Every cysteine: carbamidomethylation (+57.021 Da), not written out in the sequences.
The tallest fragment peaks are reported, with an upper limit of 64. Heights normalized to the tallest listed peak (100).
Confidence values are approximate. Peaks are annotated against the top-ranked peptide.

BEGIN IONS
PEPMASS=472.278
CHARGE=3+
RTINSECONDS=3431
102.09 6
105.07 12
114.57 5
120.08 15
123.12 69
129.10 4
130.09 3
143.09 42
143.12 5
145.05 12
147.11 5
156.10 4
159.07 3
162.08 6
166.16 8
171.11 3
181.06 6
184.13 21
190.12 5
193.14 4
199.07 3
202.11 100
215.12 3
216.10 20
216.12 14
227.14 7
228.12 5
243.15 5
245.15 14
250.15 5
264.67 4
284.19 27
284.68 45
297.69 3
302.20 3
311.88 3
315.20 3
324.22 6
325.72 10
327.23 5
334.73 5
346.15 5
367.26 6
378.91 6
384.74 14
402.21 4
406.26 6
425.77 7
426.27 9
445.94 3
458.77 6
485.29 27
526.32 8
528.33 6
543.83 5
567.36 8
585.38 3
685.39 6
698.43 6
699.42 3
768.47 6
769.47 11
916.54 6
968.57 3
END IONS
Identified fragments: [(147.11, "y1 +K"), (315.20, "y3 +PA"), (698.43, "y6 +NLR"), (769.47, "y7 +A"), (916.54, "y8 +F"), (458.77, "y8^2"), (543.83, "y10^2 +GL"), (216.10, "b2 +SQ"), (129.10, "y1-18"), (130.09, "y1-17"), (567.36, "y5-17"), (284.19, "y5-17^2"), (199.07, "b2-17"), (120.08, "imm F")]
Peptide: SQLGLFANLRPAK [0.99]
PTMs: none | Theoretical neutral mass: 1413.8092 Da | Share of listed intensity explained: 18% | Backbone bonds with an ion: 7 of 12 | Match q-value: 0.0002 | Source protein: 3-isopropylmalate dehydrogenase (IMDH, D7G282) | Residues: 144-156 | Protein's organism: Ectocarpus siliculosus | Neutral mass: 1413.812 Da

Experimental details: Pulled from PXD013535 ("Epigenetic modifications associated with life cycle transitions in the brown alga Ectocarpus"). In terms of species, the sample is from Ectocarpus siliculosus. Experimental condition: strain: Ec32; material: histones from isolated nuclei; extract: acid-extracted histones, SDS-PAGE gel band, protease digest. Proteolysis: trypsin. Spectra from Q Exactive HF-X, fragmentation method HCD.